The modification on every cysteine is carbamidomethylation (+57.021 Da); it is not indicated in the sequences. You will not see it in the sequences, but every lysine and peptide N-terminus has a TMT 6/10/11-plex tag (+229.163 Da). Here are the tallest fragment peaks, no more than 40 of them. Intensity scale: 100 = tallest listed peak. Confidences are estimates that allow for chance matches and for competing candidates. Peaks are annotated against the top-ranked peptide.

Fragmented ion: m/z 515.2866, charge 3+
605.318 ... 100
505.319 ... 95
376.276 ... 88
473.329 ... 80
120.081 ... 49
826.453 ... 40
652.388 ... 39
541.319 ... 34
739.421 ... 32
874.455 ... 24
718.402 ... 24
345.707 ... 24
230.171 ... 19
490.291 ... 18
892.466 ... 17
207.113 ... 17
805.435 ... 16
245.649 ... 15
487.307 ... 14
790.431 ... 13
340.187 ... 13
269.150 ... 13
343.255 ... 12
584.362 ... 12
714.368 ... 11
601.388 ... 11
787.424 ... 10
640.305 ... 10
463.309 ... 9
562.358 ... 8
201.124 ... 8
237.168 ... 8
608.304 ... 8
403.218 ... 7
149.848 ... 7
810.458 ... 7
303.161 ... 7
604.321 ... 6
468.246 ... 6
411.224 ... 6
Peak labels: 376.276 [y1]; 505.319 [y2]; 652.388 [y3]; 739.421 [y4]; 826.453 [y5]; 343.255 [b1]; 490.291 [b2]; 605.318 [b3]; 718.402 [b4]; 805.435 [b5]; 892.466 [b6]; 487.307 [y2-H2O]; 541.319 [b3-CH4SO]; 787.424 [b5-H2O]; 874.455 [b6-H2O]; 201.124 [internal-IS]; 120.081 [imm. F]; 230.171 [tag ion]
ID: IM[Oxidation]DISSFEK
Conf.: high
Mods: oxidation on M2
Formula: C63[13C]8H116N12[15N]2O21S
Theoretical neutral mass: 1542.8369 Da
Matched intensity: 68%
Backbone bonds with an ion: 8 of 8
Source protein: Large ribosomal subunit protein eL22 (CHLRE_07g357850v5, A8JI94)
Protein positions: 33-41
Species: Chlamydomonas reinhardtii
Precursor neutral mass: 1542.838 Da

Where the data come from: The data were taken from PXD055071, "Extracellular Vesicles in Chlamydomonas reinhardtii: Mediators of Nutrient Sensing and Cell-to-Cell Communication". The sample is from Chlamydomonas reinhardtii. The study examines extracellular vesicles released by the green microalga Chlamydomonas reinhardtii at different growth stages and under nitrogen depletion. EV proteomes were compared across logarithmic growth, nitrogen depletion and plateau (stationary) stage cultures, each in triplicate. Sample conditions: material: extracellular vesicles from culture medium. Cleavage enzyme: trypsin. Which instrument and fragmentation? Orbitrap Fusion and HCD.